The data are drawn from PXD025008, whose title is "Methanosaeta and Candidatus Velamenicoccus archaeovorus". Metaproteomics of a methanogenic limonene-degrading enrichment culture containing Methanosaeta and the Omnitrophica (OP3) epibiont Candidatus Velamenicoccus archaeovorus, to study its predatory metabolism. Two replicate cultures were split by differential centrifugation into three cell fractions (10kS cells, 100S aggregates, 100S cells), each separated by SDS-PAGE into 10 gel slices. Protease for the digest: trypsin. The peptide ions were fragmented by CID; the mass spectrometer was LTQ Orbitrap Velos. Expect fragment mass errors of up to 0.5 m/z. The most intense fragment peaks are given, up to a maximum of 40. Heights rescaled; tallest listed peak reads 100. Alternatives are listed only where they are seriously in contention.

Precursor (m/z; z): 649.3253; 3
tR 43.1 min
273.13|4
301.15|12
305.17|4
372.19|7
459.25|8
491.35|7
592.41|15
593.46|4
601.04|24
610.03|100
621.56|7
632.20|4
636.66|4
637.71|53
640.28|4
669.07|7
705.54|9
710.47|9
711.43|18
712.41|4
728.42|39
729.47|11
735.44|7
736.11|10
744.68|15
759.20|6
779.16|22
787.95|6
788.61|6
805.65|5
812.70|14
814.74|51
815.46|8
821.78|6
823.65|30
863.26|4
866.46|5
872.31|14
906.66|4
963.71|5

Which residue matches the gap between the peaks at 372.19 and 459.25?
The residue mass of serine (S) is 87.03, which matches the gap of 87.06.

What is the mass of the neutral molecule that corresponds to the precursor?
First m/z − 1.00728, then × 3: 1944.954 Da.

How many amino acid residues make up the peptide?
Residue count: 20.

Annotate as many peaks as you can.
y3 (305.17); y5 (491.35); y6 (592.41); y7 (705.54); y9 (906.66); y10 (963.71); y13^2 (610.03); y16^2 (744.68); y17^2 (787.95); y18^2 (823.65); b2 (301.15); b3 (372.19); b4 (459.25); b13^2 (621.56); b18^2 (872.31); y13-18^2 (601.04); y16-18^2 (735.44); y17-18^2 (779.16); b6-17 (640.28); b7-18 (710.47); b7-17 (711.43); b14-18^2 (669.07); b17-18^2 (812.70); a2 (273.13); b7 or b15^2 (728.42); y6 13C (593.46); b7-17 13C (712.41)

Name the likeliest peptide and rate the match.
NWASPTAPGTGNSITSVTGK (almost certain, 99%)

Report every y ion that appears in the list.
y3, y5, y6, y7, y9, y10, y13, y16, y17 and y18.

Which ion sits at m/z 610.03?
Peak at m/z 610.03, assigned y13^2: the last 13 residues (PGTGNSITSVTGK), charge 2+.